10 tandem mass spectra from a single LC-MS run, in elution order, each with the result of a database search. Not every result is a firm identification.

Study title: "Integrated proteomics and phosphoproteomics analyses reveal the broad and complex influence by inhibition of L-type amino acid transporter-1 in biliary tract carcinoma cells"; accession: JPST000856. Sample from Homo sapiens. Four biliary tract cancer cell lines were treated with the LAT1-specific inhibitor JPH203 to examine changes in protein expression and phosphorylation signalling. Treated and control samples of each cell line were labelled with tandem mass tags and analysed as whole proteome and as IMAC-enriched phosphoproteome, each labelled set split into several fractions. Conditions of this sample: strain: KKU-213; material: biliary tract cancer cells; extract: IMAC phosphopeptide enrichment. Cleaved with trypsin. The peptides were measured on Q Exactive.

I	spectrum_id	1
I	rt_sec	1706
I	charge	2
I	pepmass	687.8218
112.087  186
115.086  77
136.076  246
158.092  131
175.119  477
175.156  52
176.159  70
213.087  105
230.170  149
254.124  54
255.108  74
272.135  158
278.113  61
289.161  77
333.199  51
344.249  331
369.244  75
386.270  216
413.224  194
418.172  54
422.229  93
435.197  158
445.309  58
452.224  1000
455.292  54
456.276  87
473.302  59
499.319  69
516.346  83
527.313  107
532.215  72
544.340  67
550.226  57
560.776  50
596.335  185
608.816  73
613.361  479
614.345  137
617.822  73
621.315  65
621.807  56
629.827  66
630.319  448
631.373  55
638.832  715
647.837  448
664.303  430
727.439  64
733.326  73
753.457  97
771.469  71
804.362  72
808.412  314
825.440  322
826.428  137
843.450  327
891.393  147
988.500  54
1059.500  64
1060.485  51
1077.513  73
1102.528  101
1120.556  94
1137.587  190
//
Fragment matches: 175.119 = y1 +R; 289.161 = y2 +N; 452.224 = y3 +Y; 664.303 = y5 +PD; 386.270 = b1 +[+229.1629]-R; 473.302 = b2 +S; 544.340 = b3 +A; 158.092 = y1-NH3; 272.135 = y2-NH3; 435.197 = y3-NH3; 550.226 = y4-NH3; 733.326 = y6-H3PO4; 804.362 = y7-H3PO4; 891.393 = y8-H3PO4; 455.292 = b2-H2O; 456.276 = b2-NH3; 527.313 = b3-NH3; 613.361 = b4-H3PO4; 825.440 = b6-H3PO4; 413.224 = b6-H3PO4(2+); 988.500 = b7-H3PO4; 445.309 = a2; 516.346 = a3; 638.832 = p-H3PO4(2+); 213.087 = int. PD; 278.113 = int. YN; 112.087 = immonium R-NH3; 136.076 = immonium Y; 230.170 = tag ion
Potential peptides:
1. [+229.1629]-RSAS[+79.9663]PDYNR, probability 0.99
Modifications: a TMT 6/10/11-plex tag on the N-terminus and phosphorylation on S4; Chemical formula: C51[13C]4H89N17[15N]O21P; Backbone bonds with an ion: 7 of 8; Protein: E3 ubiquitin-protein ligase TRIP12 (TRIP12, Q14669); Location: 74-82

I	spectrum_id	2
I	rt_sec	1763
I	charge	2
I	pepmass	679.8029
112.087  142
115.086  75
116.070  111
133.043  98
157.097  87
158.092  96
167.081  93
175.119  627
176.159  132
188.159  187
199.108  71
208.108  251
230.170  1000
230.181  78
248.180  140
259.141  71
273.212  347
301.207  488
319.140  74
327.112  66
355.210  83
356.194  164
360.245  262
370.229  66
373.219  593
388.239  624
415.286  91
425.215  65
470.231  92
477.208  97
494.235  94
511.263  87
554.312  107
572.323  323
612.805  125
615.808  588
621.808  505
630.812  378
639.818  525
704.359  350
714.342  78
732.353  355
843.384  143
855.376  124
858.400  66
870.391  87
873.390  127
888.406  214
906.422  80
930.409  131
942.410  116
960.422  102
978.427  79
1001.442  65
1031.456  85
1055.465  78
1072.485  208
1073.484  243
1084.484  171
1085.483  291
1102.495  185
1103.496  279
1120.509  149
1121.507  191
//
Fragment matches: 175.119 = y1 +R; 373.219 = y3 +PT; 301.207 = b1 +[+229.1629]-A; 388.239 = b2 +S; 572.323 = b4 +PS; 732.353 = b5 +C[+57.0215]; 158.092 = y1-NH3; 259.141 = y2-NH3; 355.210 = y3-H2O; 356.194 = y3-NH3; 873.390 = y8-H3PO4; 960.422 = y9-H3PO4; 370.229 = b2-H2O; 554.312 = b4-H2O; 714.342 = b5-H2O; 888.406 = b7-H3PO4; 273.212 = a1; 360.245 = a2; 704.359 = a5; 630.812 = p-H3PO4(2+); 112.087 = immonium R-NH3; 133.043 = immonium C(cam); 230.170 = tag ion
Potential peptides:
1. [+229.1629]-ASPSC[+57.0215]SS[+79.9663]PTR, probability 0.95
Modifications: a TMT 6/10/11-plex tag on the N-terminus, carbamidomethylation on C5 and phosphorylation on S7; Chemical formula: C48[13C]4H89N15[15N]O22PS; Backbone bonds with an ion: 6 of 9; Protein: NOP protein chaperone 1 (NOPCHAP1, Q8N5I9); Location: 9-18

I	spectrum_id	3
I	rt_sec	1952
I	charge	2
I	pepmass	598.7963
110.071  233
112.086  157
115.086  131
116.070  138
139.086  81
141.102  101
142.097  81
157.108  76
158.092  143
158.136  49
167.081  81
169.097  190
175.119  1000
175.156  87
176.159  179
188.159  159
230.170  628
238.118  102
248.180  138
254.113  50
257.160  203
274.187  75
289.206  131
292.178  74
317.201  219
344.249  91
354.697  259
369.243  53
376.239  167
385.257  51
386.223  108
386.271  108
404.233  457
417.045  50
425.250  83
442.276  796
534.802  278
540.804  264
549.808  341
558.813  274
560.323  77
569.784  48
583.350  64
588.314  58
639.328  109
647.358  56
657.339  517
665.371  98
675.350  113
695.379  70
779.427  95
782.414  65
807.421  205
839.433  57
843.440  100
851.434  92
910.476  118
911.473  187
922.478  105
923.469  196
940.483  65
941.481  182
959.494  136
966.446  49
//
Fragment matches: 175.119 = y1 +R; 274.187 = y2 +V; 442.276 = y4 +PA; 317.201 = b1 +[+229.1629]-S; 404.233 = b2 +S; 588.314 = b4 +PS; 157.108 = y1-H2O; 158.092 = y1-NH3; 257.160 = y2-NH3; 425.250 = y4-NH3; 695.379 = y7-H3PO4; 782.414 = y8-H3PO4; 386.223 = b2-H2O; 657.339 = b5-H3PO4; 289.206 = a1; 376.239 = a2; 560.323 = a4; 549.808 = p-H3PO4(2+); 141.102 = int. PA-CO; 169.097 = int. PA; 112.086 = immonium R-NH3; 230.170 = tag ion
Potential peptides:
1. [+229.1629]-SSPSS[+79.9663]PAVR, probability 0.98
Modifications: a TMT 6/10/11-plex tag on the N-terminus and phosphorylation on S5; Chemical formula: C44[13C]4H83N13[15N]O19P; Backbone bonds with an ion: 6 of 8; Protein: Trafficking protein particle complex subunit 14 (TRAPPC14, Q8WVR3); Location: 494-502

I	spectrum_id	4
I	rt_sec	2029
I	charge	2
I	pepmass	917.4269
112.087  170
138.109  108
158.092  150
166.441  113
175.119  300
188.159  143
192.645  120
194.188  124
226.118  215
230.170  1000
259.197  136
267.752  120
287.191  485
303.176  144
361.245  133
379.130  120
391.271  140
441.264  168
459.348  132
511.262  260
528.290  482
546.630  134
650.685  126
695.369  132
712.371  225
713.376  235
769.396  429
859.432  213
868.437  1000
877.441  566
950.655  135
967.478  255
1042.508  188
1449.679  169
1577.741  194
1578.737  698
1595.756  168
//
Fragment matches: 175.119 = y1 +R; 303.176 = y3 +GA; 528.290 = y5 +PQ; 712.371 = y7 +PS; 769.396 = y8 +G; 287.191 = b1 +[+229.1629]-G; 441.264 = b3 +PG; 713.376 = b6 +GSQ; 158.092 = y1-NH3; 511.262 = y5-NH3; 1449.679 = y16-H3PO4; 695.369 = b6-H2O; 967.478 = b9-H3PO4; 259.197 = a1; 868.437 = p-H3PO4(2+); 226.118 = int. PQ; 112.087 = immonium R-NH3; 230.170 = tag ion
Potential peptides:
1. [+229.1629]-GPGGSQGS[+79.9663]QGPSPQGAR, probability 0.75
2. [+229.1629]-GPGGSQGSQGPS[+79.9663]PQGAR, probability 0.20
Protein: Non-structural maintenance of chromosomes element 3 homolog (NSMCE3, Q96MG7); Location: 53-69

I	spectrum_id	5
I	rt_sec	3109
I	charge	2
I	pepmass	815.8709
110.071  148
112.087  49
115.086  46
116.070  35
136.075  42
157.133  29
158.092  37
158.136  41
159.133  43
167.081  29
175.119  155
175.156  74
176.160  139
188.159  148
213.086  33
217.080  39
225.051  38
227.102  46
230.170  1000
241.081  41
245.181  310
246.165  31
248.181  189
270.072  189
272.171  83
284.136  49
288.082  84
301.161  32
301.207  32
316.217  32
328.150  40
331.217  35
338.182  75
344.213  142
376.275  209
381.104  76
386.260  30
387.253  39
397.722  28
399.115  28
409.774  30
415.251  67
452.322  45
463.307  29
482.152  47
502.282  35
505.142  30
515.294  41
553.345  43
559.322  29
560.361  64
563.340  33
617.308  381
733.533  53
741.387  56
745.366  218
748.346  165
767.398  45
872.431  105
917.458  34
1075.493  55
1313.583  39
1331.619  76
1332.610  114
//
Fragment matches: 175.119 = y1 +R; 344.213 = b1 +[+229.1629]-N; 415.251 = b2 +A; 502.282 = b3 +S; 617.308 = b4 +D; 748.346 = b5 +M; 1075.493 = b8 +PET; 158.092 = y1-NH3; 559.322 = y5-H3PO4; 316.217 = a1; 387.253 = a2; 112.087 = immonium R-NH3; 230.170 = tag ion
Potential peptides:
1. [+229.1629]-NASDMPETITS[+79.9663]R, probability 0.65
2. [+229.1629]-NASDMPETIT[+79.9663]SR, probability 0.30
Protein: Signal peptide peptidase (HM13, Q8TCT9); Location: 62-73

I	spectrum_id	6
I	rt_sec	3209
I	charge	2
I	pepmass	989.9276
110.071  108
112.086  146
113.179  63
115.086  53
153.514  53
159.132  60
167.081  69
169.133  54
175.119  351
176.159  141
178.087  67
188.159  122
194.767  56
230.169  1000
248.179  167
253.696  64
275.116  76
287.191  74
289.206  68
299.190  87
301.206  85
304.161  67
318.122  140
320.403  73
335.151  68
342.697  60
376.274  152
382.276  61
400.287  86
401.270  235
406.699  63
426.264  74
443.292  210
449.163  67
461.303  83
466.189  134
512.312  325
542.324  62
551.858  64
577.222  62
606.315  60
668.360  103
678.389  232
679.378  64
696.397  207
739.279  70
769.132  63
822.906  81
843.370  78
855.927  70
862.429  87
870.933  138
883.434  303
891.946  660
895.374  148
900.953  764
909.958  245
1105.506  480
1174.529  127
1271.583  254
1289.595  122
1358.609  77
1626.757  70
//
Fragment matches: 175.119 = y1 +R; 335.151 = y2 +C[+57.0215]; 466.189 = y3 +M; 739.279 = y6 +GSE; 895.374 = y8 +GV; 1105.506 = y10 +PI; 287.191 = b1 +[+229.1629]-G; 443.292 = b2 +R; 318.122 = y2-NH3; 449.163 = y3-NH3; 577.222 = y4-H2O; 1174.529 = y11-H3PO4; 1271.583 = y12-H3PO4; 426.264 = b2-NH3; 512.312 = b3-H3PO4; 112.086 = immonium R-NH3; 230.169 = tag ion
Potential peptides:
1. [+229.1629]-GRS[+79.9663]PS[+79.9663]PIGVGSEMC[+57.0215]R, probability 0.99
Modifications: a TMT 6/10/11-plex tag on the N-terminus, phosphorylation on S3, phosphorylation on S5 and carbamidomethylation on C14; Chemical formula: C71[13C]4H130N23[15N]O30P2S2; Backbone bonds with an ion: 8 of 14; Protein: Microtubule cross-linking factor 1 (MTCL1, Q9Y4B5); Location: 1810-1824

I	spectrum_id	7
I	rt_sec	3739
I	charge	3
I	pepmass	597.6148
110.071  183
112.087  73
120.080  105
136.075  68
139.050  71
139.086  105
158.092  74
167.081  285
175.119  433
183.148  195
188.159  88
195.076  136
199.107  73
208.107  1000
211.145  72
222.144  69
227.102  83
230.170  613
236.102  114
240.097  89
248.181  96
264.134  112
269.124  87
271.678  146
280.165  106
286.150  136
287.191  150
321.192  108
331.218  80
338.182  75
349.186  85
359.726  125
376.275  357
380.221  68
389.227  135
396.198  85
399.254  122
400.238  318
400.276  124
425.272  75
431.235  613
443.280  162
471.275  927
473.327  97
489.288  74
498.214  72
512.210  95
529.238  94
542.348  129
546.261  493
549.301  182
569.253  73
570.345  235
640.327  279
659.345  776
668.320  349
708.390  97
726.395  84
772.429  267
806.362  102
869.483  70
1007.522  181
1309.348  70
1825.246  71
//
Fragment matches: 175.119 = y1 +R; 431.235 = y3 +QQ; 546.261 = y4 +D; 659.345 = y5 +L; 772.429 = y6 +L; 869.483 = y7 +P; 331.218 = b1 +[+229.1629]-T; 498.214 = b2 +S[+79.9663]; 569.253 = b3 +A; 668.320 = b4 +V; 158.092 = y1-NH3; 286.150 = y2-NH3; 529.238 = y4-NH3; 400.238 = b2-H3PO4; 471.275 = b3-H3PO4; 570.345 = b4-H3PO4; 640.327 = a4; 183.148 = int. PL-CO; 211.145 = int. PL; 112.087 = immonium R-NH3; 230.170 = tag ion
Potential peptides:
1. [+229.1629]-TS[+79.9663]AVSS[+79.9663]PLLDQQR, probability 0.85
2. [+229.1629]-TS[+79.9663]AVS[+79.9663]SPLLDQQR, probability 0.15
Modifications: a TMT 6/10/11-plex tag on the N-terminus, phosphorylation on S2 and phosphorylation on S6; Chemical formula: C66[13C]4H122N19[15N]O30P2; Backbone bonds with an ion: 10 of 12; Protein: Zinc finger CCCH domain-containing protein 13 (ZC3H13, Q5T200); Location: 237-249

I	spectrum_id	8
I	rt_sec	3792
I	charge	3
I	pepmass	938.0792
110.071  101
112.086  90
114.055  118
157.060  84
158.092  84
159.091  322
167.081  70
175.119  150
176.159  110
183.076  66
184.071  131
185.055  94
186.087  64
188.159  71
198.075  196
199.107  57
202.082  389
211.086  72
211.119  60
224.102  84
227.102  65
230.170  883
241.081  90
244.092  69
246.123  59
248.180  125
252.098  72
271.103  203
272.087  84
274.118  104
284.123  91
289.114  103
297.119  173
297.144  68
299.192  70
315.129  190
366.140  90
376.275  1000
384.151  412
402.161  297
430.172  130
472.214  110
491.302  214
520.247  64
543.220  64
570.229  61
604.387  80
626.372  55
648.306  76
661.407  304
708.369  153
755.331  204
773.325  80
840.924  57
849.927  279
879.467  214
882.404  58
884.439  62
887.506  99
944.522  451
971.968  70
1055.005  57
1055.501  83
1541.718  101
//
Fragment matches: 376.275 = y1 +K[+229.1629]; 491.302 = y2 +D; 604.387 = y3 +L; 661.407 = y4 +G; 887.506 = y6 +PE; 944.522 = y7 +G; 708.369 = y11(2+); 849.927 = y14(2+) +PGE; 114.055 = b1 +[+42.0106]-A; 315.129 = b3 +SN; 402.161 = b4 +S; 773.325 = b7 +WNA; 840.924 = y14-H2O(2+); 884.439 = y15-H3PO4(2+); 183.076 = b2-H2O; 297.119 = b3-H2O; 384.151 = b4-H2O; 570.229 = b5-H2O; 158.092 = int. NA-CO; 184.071 = int. SN-H2O; 186.087 = int. NA; 199.107 = int. PE-CO; 202.082 = int. SN; 227.102 = int. PE; 246.123 = int. SW-CO; 271.103 = int. SNS-H2O; 274.118 = int. SW; 284.123 = int. PGE; 289.114 = int. SNS; 472.214 = int. ARED; 112.086 = immonium R-NH3; 159.091 = immonium W; 230.170 = tag ion
Potential peptides:
1. [+42.0106]-ASNSWNASSS[+79.9663]PGEAREDGPEGLDK[+229.1629], probability 0.95
Modifications: acetylation on the N-terminus, phosphorylation on S10 and a TMT 6/10/11-plex tag on K24; Chemical formula: C110[13C]4H176N32[15N]O48P; Backbone bonds with an ion: 12 of 23; Protein: Transcriptional enhancer factor TEF-5 (TEAD3, Q99594); Location: 2-25

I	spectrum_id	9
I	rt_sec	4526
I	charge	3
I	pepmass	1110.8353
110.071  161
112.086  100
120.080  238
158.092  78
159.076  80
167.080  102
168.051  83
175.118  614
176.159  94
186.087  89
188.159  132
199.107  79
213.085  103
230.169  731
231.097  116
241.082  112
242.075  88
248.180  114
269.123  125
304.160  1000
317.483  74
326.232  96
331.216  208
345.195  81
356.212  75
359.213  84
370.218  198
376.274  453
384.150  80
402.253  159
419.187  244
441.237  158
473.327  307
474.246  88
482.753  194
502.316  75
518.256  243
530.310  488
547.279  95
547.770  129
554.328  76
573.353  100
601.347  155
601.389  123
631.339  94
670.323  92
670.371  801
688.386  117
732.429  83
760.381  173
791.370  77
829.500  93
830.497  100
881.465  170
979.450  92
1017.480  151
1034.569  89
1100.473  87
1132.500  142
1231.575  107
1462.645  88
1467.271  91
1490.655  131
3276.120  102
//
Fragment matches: 175.118 = y1 +R; 304.160 = y2 +E; 419.187 = y3 +D; 518.256 = y4 +V; 631.339 = y5 +I; 760.381 = y6 +E; 1017.480 = y8 +QE; 1132.500 = y9 +D; 1231.575 = y10 +V; 1490.655 = y13 +GSD; 331.216 = b1 +[+229.1629]-T; 402.253 = b2 +A; 530.310 = b3 +Q; 601.347 = b4 +A; 979.450 = b7 +S[+79.9663]PN; 158.092 = y1-NH3; 670.371 = b5-H3PO4; 881.465 = b7-H3PO4; 502.316 = a3; 573.353 = a4; 186.087 = int. GGA; 213.085 = int. TE-H2O; 231.097 = int. TE; 112.086 = immonium R-NH3; 120.080 = immonium F; 230.169 = tag ion
Potential peptides:
1. [+229.1629]-TAQAS[+79.9663]PNTELDFGGAAGSDVDQEEIVDER, probability 0.98
Modifications: a TMT 6/10/11-plex tag on the N-terminus and phosphorylation on S5; Chemical formula: C132[13C]4H214N36[15N]O58P; Backbone bonds with an ion: 15 of 28; Protein: E3 ubiquitin-protein ligase RNF14 (RNF14, Q9UBS8); Location: 158-186

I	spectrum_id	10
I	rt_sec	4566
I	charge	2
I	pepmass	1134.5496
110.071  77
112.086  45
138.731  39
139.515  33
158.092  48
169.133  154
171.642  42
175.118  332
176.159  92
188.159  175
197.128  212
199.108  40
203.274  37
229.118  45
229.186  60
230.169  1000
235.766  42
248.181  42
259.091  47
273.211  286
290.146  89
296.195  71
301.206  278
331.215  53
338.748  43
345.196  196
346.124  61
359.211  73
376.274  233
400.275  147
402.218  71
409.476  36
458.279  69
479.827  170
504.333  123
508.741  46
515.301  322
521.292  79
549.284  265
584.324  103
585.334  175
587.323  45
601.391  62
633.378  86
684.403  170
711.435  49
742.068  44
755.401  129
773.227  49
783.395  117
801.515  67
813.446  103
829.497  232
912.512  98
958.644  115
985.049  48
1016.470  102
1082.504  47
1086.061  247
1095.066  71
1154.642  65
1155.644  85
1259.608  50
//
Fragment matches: 175.118 = y1 +R; 290.146 = y2 +D; 585.334 = y5 +PVV; 684.403 = y6 +V; 813.446 = y7 +E; 912.512 = y8 +V; 1154.642 = y10 +IE; 301.206 = b1 +[+229.1629]-A; 400.275 = b2 +V; 515.301 = b3 +D; 158.092 = y1-NH3; 584.324 = b4-H3PO4; 1016.470 = b8-H3PO4; 273.211 = a1; 296.195 = int. VPV; 346.124 = int. SEE; 112.086 = immonium R-NH3; 230.169 = tag ion; 1155.644 = y10 isotope
Potential peptides:
1. [+229.1629]-AVDS[+79.9663]SSEEIEVEVPVVDR, probability 0.60
2. [+229.1629]-AVDSS[+79.9663]SEEIEVEVPVVDR, probability 0.20
3. [+229.1629]-AVDSSS[+79.9663]EEIEVEVPVVDR, probability 0.20
Protein: Soluble lamin-associated protein of 75 kDa (FAM169A, Q9Y6X4); Location: 632-649